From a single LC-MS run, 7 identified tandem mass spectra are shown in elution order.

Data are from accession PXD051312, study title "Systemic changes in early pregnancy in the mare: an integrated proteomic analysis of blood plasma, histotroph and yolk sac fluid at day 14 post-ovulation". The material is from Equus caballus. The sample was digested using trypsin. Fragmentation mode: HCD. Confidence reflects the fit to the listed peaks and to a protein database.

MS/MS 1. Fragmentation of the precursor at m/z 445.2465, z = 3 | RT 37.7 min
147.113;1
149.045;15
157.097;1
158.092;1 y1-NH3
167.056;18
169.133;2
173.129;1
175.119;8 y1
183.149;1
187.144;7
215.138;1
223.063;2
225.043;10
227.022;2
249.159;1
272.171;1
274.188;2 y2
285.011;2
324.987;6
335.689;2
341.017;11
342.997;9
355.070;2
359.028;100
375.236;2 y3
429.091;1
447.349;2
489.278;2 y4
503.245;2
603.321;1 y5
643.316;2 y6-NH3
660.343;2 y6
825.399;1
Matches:
1) VKLMTTGNNTVR - 90%
Mods: none
From protein: Ubiquitin-conjugating enzyme E2 Z (UBE2Z, F6U401)
Location: 167-178
Neutral mass: 1332.718 Da

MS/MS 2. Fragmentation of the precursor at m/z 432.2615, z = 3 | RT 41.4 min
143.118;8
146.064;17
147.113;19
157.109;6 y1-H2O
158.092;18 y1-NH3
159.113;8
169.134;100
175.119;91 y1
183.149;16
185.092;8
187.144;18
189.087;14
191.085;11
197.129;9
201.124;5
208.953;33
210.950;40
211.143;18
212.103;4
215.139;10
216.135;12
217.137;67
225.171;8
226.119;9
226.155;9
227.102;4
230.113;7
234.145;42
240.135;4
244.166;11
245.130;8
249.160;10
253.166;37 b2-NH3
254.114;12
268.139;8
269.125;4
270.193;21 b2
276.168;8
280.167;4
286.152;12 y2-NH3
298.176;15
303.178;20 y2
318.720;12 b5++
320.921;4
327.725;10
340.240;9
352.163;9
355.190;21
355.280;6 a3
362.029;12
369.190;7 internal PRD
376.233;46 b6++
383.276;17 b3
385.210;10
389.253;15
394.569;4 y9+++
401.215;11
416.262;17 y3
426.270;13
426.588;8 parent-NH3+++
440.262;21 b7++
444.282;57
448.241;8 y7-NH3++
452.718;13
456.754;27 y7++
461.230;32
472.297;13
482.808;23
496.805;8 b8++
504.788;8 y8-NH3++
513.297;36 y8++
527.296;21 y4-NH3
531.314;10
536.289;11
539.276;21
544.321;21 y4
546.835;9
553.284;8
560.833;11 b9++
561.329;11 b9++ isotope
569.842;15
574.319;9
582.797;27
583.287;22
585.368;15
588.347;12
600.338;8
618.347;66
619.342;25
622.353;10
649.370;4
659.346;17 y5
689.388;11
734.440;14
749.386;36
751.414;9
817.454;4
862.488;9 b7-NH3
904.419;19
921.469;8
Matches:
1) LRLPRDQIQR - 99%
Mods: none
From protein: Myosin heavy chain 14 (MYH14, A0A9L0STC4)
Location: 167-176
Neutral mass: 1293.763 Da
Probably mixed in: IMSSPLSK (2+), giving 147.113 is y1 | 234.145 is y2 | 245.130 is b2 | 444.282 is y4 | 531.314 is y5 | 618.347 is y6 | 749.386 is y7

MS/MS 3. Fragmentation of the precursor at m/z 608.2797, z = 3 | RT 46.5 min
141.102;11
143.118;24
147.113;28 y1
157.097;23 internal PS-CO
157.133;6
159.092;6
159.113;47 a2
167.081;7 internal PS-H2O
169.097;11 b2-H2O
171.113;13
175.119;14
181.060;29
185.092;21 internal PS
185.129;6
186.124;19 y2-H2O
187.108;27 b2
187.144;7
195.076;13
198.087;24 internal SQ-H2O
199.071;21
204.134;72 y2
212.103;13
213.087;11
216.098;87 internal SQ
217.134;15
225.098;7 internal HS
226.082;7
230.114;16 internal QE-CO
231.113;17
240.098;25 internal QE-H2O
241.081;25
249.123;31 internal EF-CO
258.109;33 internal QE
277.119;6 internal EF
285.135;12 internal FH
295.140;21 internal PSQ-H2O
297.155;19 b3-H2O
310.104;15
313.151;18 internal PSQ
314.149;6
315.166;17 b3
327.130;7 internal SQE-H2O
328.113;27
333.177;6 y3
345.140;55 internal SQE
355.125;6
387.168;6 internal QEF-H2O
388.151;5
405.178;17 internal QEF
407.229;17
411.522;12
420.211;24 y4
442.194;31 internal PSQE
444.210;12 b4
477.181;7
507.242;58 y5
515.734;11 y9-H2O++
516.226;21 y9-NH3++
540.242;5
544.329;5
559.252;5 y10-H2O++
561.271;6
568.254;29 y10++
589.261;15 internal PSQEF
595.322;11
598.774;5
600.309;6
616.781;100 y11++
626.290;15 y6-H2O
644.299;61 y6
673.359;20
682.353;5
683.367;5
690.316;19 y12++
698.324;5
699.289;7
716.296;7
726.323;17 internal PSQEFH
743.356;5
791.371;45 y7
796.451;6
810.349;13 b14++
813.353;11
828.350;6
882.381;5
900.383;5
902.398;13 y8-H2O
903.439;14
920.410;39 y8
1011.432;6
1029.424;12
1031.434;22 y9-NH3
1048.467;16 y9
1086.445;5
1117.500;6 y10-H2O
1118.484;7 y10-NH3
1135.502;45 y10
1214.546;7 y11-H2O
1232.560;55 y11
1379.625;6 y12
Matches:
1) VSQEFPSQEFHSSEGK - 99%
Mods: none
From protein: Secreted phosphoprotein 1 (SPP1, F7AYC1)
Location: 268-283
Neutral mass: 1821.817 Da

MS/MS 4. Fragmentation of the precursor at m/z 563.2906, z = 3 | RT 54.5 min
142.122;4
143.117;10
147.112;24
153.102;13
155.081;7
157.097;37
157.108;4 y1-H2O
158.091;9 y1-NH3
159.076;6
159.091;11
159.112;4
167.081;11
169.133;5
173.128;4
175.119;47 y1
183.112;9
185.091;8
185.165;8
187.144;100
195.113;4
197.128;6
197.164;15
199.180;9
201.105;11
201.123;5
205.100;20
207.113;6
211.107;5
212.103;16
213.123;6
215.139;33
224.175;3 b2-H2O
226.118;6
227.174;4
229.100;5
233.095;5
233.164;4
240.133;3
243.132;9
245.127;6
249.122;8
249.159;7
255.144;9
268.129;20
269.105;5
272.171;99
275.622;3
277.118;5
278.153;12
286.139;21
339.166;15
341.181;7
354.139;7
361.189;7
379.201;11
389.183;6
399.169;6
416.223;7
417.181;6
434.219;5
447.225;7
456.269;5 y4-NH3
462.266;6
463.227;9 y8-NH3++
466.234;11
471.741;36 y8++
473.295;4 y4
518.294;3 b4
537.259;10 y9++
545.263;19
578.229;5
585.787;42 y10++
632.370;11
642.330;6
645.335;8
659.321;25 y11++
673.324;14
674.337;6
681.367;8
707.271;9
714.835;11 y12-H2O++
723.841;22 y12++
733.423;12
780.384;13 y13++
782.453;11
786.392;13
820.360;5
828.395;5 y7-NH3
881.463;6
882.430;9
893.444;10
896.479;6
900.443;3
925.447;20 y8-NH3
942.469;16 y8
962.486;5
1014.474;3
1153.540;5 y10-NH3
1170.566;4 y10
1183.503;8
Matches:
1) KIEFPMPNEEARAR - 99%
Mods: none
From protein: 26S proteasome regulatory subunit 6A (PSMC3, F6R449)
Location: 362-375
Neutral mass: 1686.850 Da

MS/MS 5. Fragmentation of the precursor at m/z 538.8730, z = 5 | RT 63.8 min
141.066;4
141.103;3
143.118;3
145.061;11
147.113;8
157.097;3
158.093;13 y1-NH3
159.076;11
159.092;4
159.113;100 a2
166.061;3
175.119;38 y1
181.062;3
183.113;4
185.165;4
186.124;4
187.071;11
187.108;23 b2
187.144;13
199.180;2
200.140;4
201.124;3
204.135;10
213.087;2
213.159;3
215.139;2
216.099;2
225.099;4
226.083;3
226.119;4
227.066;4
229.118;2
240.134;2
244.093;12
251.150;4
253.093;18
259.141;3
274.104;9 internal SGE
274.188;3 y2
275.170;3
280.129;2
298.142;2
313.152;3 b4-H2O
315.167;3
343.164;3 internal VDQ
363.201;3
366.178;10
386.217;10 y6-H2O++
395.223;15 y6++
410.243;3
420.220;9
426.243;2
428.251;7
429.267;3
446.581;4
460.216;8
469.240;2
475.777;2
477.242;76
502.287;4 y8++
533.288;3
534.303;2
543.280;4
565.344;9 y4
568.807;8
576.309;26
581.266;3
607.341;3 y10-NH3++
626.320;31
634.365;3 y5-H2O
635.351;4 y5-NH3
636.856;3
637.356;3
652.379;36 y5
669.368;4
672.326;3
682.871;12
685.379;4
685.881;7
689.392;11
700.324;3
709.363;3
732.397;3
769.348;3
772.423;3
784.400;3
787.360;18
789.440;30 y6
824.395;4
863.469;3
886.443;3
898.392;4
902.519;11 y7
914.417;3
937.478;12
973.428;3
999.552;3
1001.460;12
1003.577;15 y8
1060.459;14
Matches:
1) SVSGESGERLEDVDQVTLHSYKVR - 90%
Mods: none
From protein: Inter-alpha-trypsin inhibitor heavy chain 2 (ITIH2, F7DAF6)
Location: 55-78
Neutral mass: 2689.329 Da

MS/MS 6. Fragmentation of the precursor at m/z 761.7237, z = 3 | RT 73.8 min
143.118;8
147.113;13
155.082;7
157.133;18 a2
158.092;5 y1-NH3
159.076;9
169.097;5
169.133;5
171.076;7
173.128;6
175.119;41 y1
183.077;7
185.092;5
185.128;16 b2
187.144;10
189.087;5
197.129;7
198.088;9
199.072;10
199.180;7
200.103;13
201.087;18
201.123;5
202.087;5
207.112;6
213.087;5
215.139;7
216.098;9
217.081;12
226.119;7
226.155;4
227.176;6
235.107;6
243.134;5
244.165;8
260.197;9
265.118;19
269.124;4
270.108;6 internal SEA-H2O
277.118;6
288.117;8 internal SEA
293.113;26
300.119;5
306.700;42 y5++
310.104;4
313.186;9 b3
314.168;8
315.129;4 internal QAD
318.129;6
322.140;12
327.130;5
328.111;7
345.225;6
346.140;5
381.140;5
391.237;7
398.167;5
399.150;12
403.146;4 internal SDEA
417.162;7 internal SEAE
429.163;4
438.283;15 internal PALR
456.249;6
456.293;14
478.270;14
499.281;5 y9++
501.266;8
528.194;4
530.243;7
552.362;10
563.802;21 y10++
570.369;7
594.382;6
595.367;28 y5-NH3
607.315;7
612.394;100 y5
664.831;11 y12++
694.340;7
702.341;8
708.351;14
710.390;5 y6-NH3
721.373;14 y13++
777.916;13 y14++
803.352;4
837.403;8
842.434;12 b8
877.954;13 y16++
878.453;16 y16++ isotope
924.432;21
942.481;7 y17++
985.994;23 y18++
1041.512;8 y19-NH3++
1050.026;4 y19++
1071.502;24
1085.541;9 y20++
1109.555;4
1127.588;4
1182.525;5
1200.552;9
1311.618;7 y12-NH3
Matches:
1) IAQSEAELISDEAQADPALRR - 99%
Mods: none
From protein: Unconventional myosin-VI (MYO6, A0A9L0S123)
Location: 1019-1039
Neutral mass: 2282.149 Da
Probably mixed in: SAYEFSETESMLK (2+), giving 147.113 is y1 | 159.076 is b2 | 260.197 is y2 | 322.140 is b3 | 391.237 is y3 | 478.270 is y4 | 607.315 is y5 | 837.403 is y7 | 924.432 is y8 | 1071.502 is y9 | 1200.552 is y10

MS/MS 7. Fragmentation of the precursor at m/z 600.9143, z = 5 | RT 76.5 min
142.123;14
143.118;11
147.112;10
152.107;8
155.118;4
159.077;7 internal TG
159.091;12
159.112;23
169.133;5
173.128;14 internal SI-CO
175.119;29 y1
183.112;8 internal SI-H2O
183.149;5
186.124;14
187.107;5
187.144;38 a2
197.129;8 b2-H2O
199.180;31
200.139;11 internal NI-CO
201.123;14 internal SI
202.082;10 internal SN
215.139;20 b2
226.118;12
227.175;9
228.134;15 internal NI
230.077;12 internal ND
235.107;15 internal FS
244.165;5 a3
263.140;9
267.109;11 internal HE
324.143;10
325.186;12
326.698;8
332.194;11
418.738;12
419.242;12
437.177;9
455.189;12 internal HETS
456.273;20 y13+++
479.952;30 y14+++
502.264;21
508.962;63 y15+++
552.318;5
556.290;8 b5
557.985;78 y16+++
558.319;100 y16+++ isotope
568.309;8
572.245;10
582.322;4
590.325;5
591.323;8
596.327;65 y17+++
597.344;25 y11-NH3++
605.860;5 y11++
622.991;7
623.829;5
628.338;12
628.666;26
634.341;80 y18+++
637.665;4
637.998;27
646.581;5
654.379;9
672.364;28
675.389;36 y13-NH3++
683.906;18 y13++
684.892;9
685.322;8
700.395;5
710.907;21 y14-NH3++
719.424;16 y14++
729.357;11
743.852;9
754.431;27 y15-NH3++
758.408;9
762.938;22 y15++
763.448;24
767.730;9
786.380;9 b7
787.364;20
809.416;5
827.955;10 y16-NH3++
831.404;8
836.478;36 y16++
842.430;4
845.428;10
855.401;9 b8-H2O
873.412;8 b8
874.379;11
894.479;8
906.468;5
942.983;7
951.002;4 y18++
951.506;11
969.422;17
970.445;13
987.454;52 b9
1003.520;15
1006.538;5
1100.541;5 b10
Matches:
1) LTGFHETSNINDFSAGVANRGASIRIPR - 99%
Mods: none
Neutral mass: 2999.535 Da